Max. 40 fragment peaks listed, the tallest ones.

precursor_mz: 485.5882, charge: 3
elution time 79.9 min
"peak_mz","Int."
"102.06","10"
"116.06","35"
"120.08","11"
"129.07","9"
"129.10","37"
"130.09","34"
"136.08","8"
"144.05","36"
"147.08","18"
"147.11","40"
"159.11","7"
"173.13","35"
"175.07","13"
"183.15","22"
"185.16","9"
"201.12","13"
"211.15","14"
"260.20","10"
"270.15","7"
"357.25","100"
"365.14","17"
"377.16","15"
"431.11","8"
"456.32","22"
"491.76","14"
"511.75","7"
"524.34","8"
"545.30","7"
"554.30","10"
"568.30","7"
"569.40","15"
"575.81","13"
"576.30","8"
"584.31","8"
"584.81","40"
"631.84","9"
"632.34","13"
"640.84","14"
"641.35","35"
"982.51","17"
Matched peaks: 147.11 [y1]; 201.12 [b2]; 129.10 [y1-H2O]; 130.09 [y1-NH3]; 511.75 [y8-H2O(2+)]; 173.13 [a2]
Ranked matches:
1) TVLTVIKWKGEK plus an iron(III) ion in place of three protons (+52.911 Da), site not determined	outside chance
2) QSPIENNSEPLVK	outside chance
The evidence is split between these peptides.

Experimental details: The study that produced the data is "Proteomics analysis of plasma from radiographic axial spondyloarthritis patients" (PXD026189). The sample was obtained from Homo sapiens. Sample conditions: material: depleted plasma; time: baseline; treatment: none (pre-treatment); clinical group: axial spondyloarthritis, responder. Digestion was done with trypsin. The peptides were measured on Q Exactive HF.